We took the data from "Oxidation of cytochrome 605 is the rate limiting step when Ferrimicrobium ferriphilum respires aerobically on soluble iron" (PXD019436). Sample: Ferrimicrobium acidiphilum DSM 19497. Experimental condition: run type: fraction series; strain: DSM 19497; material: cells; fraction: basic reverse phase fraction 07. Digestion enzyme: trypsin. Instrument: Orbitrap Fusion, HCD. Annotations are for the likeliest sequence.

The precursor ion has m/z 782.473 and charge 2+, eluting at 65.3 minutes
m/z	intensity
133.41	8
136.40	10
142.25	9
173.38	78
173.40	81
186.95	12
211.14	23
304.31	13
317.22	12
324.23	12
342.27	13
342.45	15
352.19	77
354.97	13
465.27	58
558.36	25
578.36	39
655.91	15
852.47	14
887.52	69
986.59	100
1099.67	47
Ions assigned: none made
Sequence: unassigned
Neutral mass: 1562.931 Da